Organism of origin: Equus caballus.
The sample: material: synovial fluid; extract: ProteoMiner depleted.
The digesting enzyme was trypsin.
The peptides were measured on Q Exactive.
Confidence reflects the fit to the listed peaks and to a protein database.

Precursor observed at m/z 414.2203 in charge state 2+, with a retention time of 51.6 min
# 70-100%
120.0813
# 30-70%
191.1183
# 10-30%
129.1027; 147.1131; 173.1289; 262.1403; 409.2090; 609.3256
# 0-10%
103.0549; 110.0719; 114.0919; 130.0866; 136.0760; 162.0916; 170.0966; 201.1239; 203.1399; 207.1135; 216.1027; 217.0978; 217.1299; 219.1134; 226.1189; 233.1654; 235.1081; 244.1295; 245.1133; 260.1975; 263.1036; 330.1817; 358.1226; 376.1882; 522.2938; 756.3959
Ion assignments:
120.0813: imm. F
191.1183: a2
262.1403: y2
409.2090: y3
129.1027: y1-H2O
147.1131: y1
173.1289: internal SL-CO
609.3256: y5
201.1239: internal SL
130.0866: y1-NH3
219.1134: b2
522.2938: y4
235.1081: internal FS
263.1036: internal FD
244.1295: y2-H2O
207.1135: internal FS-CO
217.0978: internal FS-H2O
756.3959: y6
376.1882: internal LFD
245.1133: y2-NH3
Proposed peptide: AFSLFDK
Probability correct: 0.95
Modified residues: none
Monoisotopic mass: 826.4225 Da
Precursor error: +4.3 ppm
Matched intensity: 89%
Backbone bonds with an ion: 6 of 6
Observed mass: 826.426 Da
Cleavage: one end was not made by the enzyme